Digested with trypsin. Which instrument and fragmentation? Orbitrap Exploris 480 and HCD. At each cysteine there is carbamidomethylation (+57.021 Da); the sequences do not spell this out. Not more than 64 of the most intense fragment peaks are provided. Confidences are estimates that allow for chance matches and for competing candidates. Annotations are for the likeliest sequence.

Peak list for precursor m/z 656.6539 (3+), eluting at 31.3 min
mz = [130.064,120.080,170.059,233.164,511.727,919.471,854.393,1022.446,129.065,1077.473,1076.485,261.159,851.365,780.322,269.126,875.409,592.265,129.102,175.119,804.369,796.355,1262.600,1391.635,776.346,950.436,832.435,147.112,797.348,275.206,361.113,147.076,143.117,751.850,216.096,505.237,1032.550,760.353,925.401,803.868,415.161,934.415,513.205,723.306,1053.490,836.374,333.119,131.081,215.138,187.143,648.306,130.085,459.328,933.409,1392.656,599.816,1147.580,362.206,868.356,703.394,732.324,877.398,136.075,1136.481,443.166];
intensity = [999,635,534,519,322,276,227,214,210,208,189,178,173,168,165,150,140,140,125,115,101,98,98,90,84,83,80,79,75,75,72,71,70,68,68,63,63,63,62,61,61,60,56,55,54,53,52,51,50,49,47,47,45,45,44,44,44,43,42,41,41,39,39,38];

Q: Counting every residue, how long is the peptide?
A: 17 residues in total.

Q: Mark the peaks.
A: 147.112 y1 +K, 275.206 y2 +K, 459.328 y4 +AI, 703.394 y6 +ED, 832.435 y7 +E, 919.471 y8 +S, 1032.550 y9 +I, 1147.580 y10 +D, 1262.600 y11 +D, 1391.635 y12 +E, 760.353 y13 2+ +Q, 803.868 y14 2+ +S, 854.393 y15 2+ +T, 261.159 b2 +FL, 362.206 b3 +T, 129.102 y1-H2O, 130.085 y1-NH3, 751.850 y13-NH3 2+, 233.164 a2, 120.080 immonium F, 804.369 y14 2+ M+1

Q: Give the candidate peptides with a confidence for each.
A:
1) FLTSQEDDISEEDAIKK [0.99]